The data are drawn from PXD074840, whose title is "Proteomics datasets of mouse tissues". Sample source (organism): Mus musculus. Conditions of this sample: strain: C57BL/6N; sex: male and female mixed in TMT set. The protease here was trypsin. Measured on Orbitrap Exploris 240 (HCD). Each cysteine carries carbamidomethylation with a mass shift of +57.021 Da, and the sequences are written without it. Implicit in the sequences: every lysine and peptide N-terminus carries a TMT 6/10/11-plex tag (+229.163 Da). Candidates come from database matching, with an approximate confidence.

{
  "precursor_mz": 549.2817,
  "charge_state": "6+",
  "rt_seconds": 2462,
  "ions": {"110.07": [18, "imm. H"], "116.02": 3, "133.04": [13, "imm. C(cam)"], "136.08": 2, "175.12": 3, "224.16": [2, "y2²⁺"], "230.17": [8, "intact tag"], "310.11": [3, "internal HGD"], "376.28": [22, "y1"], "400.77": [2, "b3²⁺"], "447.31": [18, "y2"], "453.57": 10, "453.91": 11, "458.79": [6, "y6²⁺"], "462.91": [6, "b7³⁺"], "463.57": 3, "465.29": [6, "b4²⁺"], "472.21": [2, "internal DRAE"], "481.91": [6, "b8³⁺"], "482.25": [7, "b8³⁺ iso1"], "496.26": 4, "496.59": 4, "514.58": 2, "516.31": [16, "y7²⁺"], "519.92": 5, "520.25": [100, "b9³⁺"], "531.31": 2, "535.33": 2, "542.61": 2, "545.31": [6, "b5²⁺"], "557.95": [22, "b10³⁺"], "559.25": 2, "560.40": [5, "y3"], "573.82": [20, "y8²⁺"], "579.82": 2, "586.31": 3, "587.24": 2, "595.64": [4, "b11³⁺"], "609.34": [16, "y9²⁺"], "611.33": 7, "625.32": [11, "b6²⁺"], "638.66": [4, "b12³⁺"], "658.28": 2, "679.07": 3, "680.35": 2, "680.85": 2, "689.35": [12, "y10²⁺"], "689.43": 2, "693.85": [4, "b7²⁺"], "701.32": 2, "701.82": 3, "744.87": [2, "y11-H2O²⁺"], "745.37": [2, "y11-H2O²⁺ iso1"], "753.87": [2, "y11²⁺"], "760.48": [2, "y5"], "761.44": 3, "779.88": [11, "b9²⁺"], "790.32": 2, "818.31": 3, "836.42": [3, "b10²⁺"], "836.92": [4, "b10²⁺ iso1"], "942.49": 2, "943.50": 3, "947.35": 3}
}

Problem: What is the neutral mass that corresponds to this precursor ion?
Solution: 3289.647 Da = 6 × (m/z − 1.00728).

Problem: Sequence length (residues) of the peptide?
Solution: Residue count: 22.

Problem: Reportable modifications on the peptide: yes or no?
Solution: Modifications to report: none.

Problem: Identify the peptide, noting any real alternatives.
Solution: {"VNKECCHGDLLECADDRAELAK": "99%"}

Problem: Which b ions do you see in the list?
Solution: b3, b4, b5, b6, b7, b8, b9, b10, b11 and b12.

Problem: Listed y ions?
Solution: y1, y2, y3, y5, y6, y7, y8, y9, y10 and y11.

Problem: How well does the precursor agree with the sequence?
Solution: The m/z calculates to 549.2816, so the error is +0.1 ppm.

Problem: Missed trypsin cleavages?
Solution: 2 altogether: after K3 and R17.